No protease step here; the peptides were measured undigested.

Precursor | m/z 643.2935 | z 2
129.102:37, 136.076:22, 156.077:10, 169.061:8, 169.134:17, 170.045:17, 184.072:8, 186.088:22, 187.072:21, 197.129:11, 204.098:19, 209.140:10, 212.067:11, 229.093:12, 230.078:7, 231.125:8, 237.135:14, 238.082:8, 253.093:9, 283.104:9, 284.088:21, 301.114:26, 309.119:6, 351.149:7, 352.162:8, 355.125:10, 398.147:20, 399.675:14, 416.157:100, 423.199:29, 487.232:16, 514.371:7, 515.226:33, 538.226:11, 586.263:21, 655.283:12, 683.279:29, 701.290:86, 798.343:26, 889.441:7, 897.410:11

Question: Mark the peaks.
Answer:
136.076	immonium Y
169.134	int. PV-CO
186.088	y2-H2O
187.072	y2-NH3
197.129	int. PV
204.098	y2
209.140	int. HV-CO
229.093	int. NN
237.135	int. HV
253.093	int. DH
301.114	y3-NH3
351.149	b6++
352.162	int. DHV
398.147	b3-H2O
399.675	b7++
416.157	b3
423.199	int. DHVA
487.232	a4
515.226	b4
586.263	b5
683.279	b6-H2O
701.290	b6
798.343	b7
897.410	b8

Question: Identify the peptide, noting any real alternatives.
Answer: YDHVADPVANNA, 0.99

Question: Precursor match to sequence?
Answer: With a calculated m/z of 643.2940, the error comes to -0.8 ppm.